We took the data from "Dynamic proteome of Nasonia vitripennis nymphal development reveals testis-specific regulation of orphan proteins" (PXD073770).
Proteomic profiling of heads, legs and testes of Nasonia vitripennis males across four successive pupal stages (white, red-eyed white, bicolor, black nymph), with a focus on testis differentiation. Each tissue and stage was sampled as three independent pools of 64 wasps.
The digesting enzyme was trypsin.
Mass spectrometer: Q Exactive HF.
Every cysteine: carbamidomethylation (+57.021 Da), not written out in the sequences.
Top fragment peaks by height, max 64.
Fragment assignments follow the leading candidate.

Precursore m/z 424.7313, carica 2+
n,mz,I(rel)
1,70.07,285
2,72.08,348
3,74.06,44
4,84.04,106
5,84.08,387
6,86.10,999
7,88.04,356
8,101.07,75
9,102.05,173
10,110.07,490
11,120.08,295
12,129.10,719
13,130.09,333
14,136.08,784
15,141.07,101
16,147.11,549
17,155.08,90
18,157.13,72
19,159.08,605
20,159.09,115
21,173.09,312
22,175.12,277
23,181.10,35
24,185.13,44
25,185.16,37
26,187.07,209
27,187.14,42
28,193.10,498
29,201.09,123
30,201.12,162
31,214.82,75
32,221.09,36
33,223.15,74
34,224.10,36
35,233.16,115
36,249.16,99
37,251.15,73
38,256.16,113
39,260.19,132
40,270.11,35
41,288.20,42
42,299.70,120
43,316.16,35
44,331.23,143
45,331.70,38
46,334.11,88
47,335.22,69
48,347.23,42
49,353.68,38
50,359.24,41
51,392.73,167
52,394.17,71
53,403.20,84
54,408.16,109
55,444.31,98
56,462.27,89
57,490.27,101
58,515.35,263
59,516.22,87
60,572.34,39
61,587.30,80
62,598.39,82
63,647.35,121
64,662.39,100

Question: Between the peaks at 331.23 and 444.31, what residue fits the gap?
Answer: Measured gap 113.08 versus residue mass 113.08: a match to leucine or isoleucine (L/I).

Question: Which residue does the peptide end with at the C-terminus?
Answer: The residue is lysine (K).

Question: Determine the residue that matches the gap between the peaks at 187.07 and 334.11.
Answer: Peak-to-peak difference 147.04; matches methionine (M) with oxidation, residue mass 147.04.

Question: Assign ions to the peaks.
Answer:
y1+ +K	147.11
y2+ +I	260.19
y3+ +A	331.23
y4+ +L	444.31
y5+ +A	515.35
y6+ +M[Oxidation]	662.39
y6++	331.70
b2+ +DA	187.07
b3+ +M[Oxidation]	334.11
y1-H2O+	129.10
y1-NH3+	130.09
y6-CH4SO+	598.39
y6-CH4SO++	299.70
b3-CH4SO+	270.11
a1+	88.04
a2+	159.08
parent-CH4SO++	392.73
ALA internal	256.16
AM[Oxidation]AL internal	403.20
imm(K-NH3)	84.08
imm(L/I)	86.10

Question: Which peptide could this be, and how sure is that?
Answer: DAM[Oxidation]ALAIK - 99%

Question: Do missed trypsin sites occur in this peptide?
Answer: Count: 0.